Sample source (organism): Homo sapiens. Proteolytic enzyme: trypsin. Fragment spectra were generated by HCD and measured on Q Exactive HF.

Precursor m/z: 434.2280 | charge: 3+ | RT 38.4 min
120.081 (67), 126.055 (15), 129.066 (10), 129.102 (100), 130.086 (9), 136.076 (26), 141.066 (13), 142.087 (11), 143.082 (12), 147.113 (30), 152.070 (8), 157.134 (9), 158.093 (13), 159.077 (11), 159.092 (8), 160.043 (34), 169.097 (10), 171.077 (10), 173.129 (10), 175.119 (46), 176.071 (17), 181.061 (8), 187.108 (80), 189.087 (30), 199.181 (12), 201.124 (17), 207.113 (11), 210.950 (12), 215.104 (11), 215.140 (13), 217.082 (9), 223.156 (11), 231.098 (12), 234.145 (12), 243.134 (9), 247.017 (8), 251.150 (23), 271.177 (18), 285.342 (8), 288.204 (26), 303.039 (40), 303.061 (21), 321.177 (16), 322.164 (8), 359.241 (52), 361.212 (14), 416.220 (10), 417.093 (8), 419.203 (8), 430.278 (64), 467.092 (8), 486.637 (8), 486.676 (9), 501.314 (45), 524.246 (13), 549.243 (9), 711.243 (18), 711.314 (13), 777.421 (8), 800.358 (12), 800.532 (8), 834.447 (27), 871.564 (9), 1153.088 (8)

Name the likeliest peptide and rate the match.
SELHGFEAAALR (confidence 99%)

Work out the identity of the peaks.
175.119 = y1, 288.204 = y2, 359.241 = y3, 430.278 = y4, 501.314 = y5, 777.421 = y7, 834.447 = y8, 217.082 = b2, 524.246 = b5, 800.358 = b7, 158.093 = y1-NH3, 271.177 = y2-NH3, 189.087 = a2, 120.081 = F immonium

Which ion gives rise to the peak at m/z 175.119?
The ion at m/z 175.119 is y1, corresponding to the last residue (R), charge 1+.

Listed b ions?
b2, b5 and b7.

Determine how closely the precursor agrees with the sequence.
Calc. m/z 434.2263, error +3.9 ppm.